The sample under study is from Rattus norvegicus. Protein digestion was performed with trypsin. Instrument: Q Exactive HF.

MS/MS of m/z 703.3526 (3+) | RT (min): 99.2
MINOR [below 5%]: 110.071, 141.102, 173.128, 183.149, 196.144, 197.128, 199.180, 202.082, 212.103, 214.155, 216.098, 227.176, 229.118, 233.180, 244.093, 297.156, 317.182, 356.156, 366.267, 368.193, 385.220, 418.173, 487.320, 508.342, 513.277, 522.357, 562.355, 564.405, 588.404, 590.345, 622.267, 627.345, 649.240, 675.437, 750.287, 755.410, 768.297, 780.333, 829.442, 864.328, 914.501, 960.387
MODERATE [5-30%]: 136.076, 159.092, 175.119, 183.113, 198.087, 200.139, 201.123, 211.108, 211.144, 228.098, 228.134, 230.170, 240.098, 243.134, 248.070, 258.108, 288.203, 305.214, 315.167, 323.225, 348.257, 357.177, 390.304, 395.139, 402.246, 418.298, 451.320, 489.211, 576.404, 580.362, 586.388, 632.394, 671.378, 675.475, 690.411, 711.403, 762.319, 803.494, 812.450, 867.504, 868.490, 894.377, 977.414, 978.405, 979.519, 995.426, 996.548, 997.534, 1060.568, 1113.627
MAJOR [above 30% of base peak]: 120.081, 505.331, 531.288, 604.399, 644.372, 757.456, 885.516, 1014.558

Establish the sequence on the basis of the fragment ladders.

Given a precursor m/z of 703.3526 and a charge of 3+, the neutral mass equals 2107.036 Da.

Here is the y series, read from the C-terminus and starting from water plus a proton (19.018):
y1 175.119: +156.101 = R
y2 288.203: +113.084 = L/I
y3 402.246: +114.043 = N
y4 531.288: +129.042 = E
y5 644.372: +113.084 = L/I
y6 757.456: +113.084 = L/I
y7 885.516: +128.060 = Q
y8 1014.558: +129.042 = E
y9 1113.627: +99.069 = V
Final y -> MH+: 994.42 = a gap, not read here

b ions, from the N-terminus, starting at a proton (1.007):
b2 228.134: +227.127 = a gap (could be A + R, or L/I + N, or Q + V, in either order)
b3 315.167: +87.033 = S
b5 622.267: +307.100 = a gap (could be C(+57.02) + F, in either order)
b7 780.333: +158.066 = a gap (could be A + S, or G + T, in either order)
b8 894.377: +114.044 = N
b9 995.426: +101.049 = T

These singly charged ions give only part of the sequence: {227.127}S{307.100}{158.066}NTVEQLLENLR. Leu and Ile weigh the same, so both are written L.

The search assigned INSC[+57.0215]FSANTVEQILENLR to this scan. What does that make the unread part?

227.127 = IN (calculated 227.127)
307.100 = C[+57.0215]F (calculated 307.099)
158.066 = SA (calculated 158.069)
Total: 2107.037 Da calculated, 2107.036 Da from the precursor.

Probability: 99%
Fragment assignments:
  120.081 Imm-F
  173.128 internal TV-CO
  175.119 y1
  183.113 internal TV-H2O
  198.087 internal NT-H2O
  199.180 internal IL-CO
  200.139 a2
  201.123 internal TV
  202.082 internal NS
  211.108 b2-NH3
  216.098 internal NT
  227.176 internal IL
  228.134 b2
  229.118 internal VE
  240.098 internal EQ-H2O
  243.134 internal LE
  244.093 internal EN
  248.070 internal SC[+57.0215]
  258.108 internal EQ
  288.203 y2
  297.156 b3-H2O
  315.167 b3
  357.177 internal VEQ
  385.220 y3-NH3
  395.139 internal SC[+57.0215]F
  402.246 y3
  513.277 y4-H2O
  531.288 y4
  622.267 b5
  627.345 y5-NH3
  644.372 y5
  757.456 y6
  762.319 b7-H2O
  780.333 b7
  867.504 y7-H2O
  868.490 y7-NH3
  885.516 y7
  894.377 b8
  977.414 b9-H2O
  978.405 b9-NH3
  995.426 b9
  996.548 y8-H2O
  997.534 y8-NH3
  1014.558 y8
  1113.627 y9